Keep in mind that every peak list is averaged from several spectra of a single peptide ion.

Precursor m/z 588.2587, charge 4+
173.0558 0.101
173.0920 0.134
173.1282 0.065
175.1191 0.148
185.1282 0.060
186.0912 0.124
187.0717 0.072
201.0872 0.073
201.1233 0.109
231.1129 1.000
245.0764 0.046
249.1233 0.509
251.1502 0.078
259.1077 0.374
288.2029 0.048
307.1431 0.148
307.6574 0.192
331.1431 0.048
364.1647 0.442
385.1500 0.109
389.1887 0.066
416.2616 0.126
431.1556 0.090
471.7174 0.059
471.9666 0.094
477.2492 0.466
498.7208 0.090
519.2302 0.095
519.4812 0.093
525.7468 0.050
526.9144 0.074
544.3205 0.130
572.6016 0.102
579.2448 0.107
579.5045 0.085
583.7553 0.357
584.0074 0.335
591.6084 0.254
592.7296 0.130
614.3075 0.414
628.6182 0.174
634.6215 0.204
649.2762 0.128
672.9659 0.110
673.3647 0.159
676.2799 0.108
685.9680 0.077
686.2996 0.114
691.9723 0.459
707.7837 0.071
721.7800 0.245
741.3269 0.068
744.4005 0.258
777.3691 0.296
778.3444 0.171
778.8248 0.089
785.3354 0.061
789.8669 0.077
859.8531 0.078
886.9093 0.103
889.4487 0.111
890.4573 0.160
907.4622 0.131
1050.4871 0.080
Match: EFGDEGHREGWC(cam)LYHLGC(cam)K
Conf.: 0.99
Matched intensity: 58% | Bond coverage: 13 of 18 | Stretches of unproven order: E1-F2, R8-W11, C18-K19
Ions assigned: 249.1233 a2, 477.2492 y4, 691.9723 y17+++, 364.1647 y3, 614.3075 y5, 259.1077 b2-H2O, 583.7553 p-H2O++++, 584.0074 p-NH3++++, 777.3691 y6, 591.6084 y14+++, 721.7800 b12-H2O++, 634.6215 y15+++, 307.6574 y5++, 890.4573 y7, 307.1431 y2, 672.9659 y16+++, 886.9093 y14++, 572.6016 y13+++, 173.0558 int GD, 519.2302 y17++++, 519.4812 y17++++ M+1, 431.1556 b4-H2O, 1050.4871 y8, 251.1502 int HL, 859.8531 b14-H2O++, 789.8669 y12++, 526.9144 y12+++, 187.0717 int EG, 389.1887 y6++, 525.7468 y8++, 331.1431 int LGC(cam), 245.0764 int DE

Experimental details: Sample species: Escherichia coli. The data were collected using HCD fragmentation.